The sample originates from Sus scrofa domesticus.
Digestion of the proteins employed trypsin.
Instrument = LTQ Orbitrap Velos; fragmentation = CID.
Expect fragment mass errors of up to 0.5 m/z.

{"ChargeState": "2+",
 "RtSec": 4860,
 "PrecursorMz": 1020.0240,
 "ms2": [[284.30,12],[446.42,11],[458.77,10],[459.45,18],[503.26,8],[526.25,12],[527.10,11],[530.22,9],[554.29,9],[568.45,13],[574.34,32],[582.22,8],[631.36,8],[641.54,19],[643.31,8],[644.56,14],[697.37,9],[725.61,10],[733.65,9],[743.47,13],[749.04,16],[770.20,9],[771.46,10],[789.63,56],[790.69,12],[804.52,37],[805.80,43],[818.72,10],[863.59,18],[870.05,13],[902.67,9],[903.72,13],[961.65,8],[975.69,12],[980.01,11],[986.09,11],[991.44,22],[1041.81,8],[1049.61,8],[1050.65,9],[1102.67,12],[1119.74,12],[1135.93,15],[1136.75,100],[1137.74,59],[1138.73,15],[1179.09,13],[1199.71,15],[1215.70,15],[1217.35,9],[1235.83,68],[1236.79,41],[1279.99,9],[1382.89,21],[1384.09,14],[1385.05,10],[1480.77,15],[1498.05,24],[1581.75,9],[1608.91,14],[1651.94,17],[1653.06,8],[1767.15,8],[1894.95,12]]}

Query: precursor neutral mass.
A neutral mass of 2038.033 Da follows from (m/z − 1.00728) × 2.

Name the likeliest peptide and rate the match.
#1 DADIQNFVSFISKDAIQK (very strong, 99%)

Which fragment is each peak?
1136.75 y10 | 1235.83 y11 | 789.63 y7 | 1236.79 y11 isotope | 804.52 b7 | 574.34 y5 | 1382.89 y12 | 459.45 y4 | 1651.94 b15 | 749.04 y13^2 | 526.25 b5-NH3 | 284.30 b3-H2O | 790.69 y7 isotope | 733.65 b13^2 | 902.67 y8 | 1653.06 b15 isotope | 1049.61 y9

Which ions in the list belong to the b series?
b7, b13 and b15.